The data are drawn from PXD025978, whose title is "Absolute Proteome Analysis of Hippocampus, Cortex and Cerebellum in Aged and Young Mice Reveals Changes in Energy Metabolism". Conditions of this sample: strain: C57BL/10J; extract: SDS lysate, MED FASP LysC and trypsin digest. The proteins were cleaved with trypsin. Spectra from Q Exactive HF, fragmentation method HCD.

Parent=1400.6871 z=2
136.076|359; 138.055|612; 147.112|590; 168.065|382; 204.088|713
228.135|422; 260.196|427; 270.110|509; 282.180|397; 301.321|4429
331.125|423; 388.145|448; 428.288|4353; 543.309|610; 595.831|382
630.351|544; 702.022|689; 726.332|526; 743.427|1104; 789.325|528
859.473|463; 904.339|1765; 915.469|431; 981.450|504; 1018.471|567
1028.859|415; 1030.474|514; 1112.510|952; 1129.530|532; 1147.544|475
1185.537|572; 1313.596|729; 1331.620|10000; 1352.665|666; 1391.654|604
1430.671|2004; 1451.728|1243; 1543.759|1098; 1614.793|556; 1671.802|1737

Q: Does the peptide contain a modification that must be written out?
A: Negative.

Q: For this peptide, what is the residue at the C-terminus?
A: Lysine, i.e. K.

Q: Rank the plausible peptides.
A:
1. QVSVTNDGSQLGALVPSECGDLSDPALK (99%)

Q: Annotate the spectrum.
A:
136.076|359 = unassigned; 138.055|612 = unassigned; 147.112|590 = y1; 168.065|382 = unassigned; 204.088|713 = unassigned
228.135|422 = b2; 260.196|427 = y2; 270.110|509 = unassigned; 282.180|397 = int. PAL; 301.321|4429 = unassigned
331.125|423 = int. TND; 388.145|448 = int. TNDG; 428.288|4353 = y4; 543.309|610 = y5; 595.831|382 = unassigned
630.351|544 = y6; 702.022|689 = unassigned; 726.332|526 = b7-18; 743.427|1104 = y7; 789.325|528 = unassigned
859.473|463 = unassigned; 904.339|1765 = unassigned; 915.469|431 = y9; 981.450|504 = unassigned; 1018.471|567 = y10
1028.859|415 = unassigned; 1030.474|514 = unassigned; 1112.510|952 = b11-17; 1129.530|532 = b11; 1147.544|475 = y11
1185.537|572 = y24-17^2+; 1313.596|729 = y13-18; 1331.620|10000 = y13; 1352.665|666 = b14-18; 1391.654|604 = prec-18^2+
1430.671|2004 = y14; 1451.728|1243 = b15-18; 1543.759|1098 = y15; 1614.793|556 = y16; 1671.802|1737 = y17

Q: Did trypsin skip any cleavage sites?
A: No missed cleavages.